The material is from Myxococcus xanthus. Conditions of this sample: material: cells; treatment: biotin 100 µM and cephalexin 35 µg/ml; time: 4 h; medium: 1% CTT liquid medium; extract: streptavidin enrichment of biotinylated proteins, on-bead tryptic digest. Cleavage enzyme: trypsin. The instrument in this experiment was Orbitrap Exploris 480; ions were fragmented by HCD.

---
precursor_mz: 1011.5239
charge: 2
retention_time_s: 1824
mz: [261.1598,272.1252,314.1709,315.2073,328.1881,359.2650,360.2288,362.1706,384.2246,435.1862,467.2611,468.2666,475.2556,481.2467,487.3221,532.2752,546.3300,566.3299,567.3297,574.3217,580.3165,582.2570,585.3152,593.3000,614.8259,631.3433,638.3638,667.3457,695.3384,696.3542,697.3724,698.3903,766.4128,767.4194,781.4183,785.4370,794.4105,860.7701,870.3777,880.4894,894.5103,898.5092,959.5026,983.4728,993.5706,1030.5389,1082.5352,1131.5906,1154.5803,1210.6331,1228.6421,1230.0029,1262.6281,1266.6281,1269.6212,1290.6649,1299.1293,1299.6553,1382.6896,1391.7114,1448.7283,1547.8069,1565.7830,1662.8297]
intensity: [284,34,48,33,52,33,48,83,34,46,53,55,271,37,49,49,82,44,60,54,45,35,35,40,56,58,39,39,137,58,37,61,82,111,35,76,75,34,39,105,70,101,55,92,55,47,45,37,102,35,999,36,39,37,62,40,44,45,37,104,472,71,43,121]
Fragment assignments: y11 at 1228.6421; y13 at 1448.7283; b2 at 261.1598; b4 at 475.2556; y15 at 1662.8297; y12 at 1391.7114; internal-YPT at 362.1706; a5 at 546.3300; a7 at 766.4128; b7 at 794.4105; y14 at 1547.8069; b6 at 631.3433; y12^2 at 696.3542; y11^2 at 614.8259; y8 at 959.5026; b5 at 574.3217; internal-LVD at 328.1881; y4 at 487.3221; internal-VDV at 314.1709; b3 at 360.2288; y9 at 1030.5389; internal-DVGY at 435.1862; y10 at 1131.5906; y11-18 at 1210.6331; internal-DVG at 272.1252; y3 at 359.2650
Match: FLVDVGYPTADEEVQIVK (prob. 99%)
Formula: C93H144N20O30; Intensity explained: 62%; Bond coverage: 11 of 17; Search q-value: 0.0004; Neutral mass: 2021.033 Da; Cleavage: one end was not made by the enzyme